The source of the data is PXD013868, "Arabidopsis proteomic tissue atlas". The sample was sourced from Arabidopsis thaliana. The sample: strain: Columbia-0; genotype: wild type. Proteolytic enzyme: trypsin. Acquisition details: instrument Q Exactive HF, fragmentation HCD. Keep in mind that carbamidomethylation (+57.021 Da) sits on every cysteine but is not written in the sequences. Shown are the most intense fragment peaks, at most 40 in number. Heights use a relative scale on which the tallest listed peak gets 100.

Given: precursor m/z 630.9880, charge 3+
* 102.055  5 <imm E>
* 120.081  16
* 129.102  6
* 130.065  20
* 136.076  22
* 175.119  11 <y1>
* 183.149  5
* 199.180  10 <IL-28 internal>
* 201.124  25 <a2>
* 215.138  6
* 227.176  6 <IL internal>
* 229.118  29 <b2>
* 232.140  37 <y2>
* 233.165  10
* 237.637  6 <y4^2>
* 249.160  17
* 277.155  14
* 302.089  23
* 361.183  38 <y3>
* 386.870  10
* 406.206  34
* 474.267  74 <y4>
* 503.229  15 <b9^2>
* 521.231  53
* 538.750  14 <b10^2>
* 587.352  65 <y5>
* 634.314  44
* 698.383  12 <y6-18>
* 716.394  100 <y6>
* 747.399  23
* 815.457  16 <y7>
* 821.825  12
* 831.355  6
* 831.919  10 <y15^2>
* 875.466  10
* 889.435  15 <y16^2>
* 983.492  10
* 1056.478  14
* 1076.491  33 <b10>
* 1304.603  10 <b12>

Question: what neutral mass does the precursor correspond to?
The neutral mass is 1889.942 Da, from (m/z − 1.00728) × 3.

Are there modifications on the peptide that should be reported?
Modified: yes (oxidation on M4).

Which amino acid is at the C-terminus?
R, arginine.

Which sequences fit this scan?
#1 IDLM(+15.99)DKGTDAVEILEGR	99%
Apparently also in the isolation window: LHFHDCFVQGCDGSLLLDSSGR [z=4] - y4 406.206, y5 521.231, y6 634.314, y7 747.399, b8 1056.478